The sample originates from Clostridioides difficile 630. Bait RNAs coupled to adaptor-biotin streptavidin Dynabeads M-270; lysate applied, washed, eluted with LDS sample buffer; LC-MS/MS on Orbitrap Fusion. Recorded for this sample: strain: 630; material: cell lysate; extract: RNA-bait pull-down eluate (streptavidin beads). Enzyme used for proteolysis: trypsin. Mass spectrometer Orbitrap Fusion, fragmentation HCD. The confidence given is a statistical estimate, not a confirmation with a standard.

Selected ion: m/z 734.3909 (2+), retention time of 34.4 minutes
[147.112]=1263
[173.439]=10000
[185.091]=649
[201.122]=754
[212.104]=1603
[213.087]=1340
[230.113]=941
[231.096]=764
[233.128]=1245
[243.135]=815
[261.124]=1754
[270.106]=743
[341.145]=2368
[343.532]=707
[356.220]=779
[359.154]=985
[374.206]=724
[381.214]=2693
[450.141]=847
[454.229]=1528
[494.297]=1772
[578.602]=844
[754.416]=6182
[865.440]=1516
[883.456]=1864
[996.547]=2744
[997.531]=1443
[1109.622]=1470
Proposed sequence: AGTELLEPYLSFK
Certainty: secure, 99%
Formula: C69H106N14O21 | Theoretical neutral mass: 1466.7657 Da | Matched intensity: 70% | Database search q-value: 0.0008 | Taxon: Clostridioides difficile | Residues whose order the peaks leave open: A1-T3, P8-Y9, S11-F12
Assigned peaks: y1 at 147.112, internal LS at 201.122, b3-18 at 212.104, internal TE-18 at 213.087, b3 at 230.113, internal TE at 231.096, internal PY-28 at 233.128, internal EL at 243.135, internal PY at 261.124, b4-18 at 341.145, internal ELL at 356.220, b4 at 359.154, internal PYL at 374.206, y3 at 381.214, b5-18 at 454.229, y4 at 494.297, y6 at 754.416, y7-18 at 865.440, y7 at 883.456, y8 at 996.547, y9 at 1109.622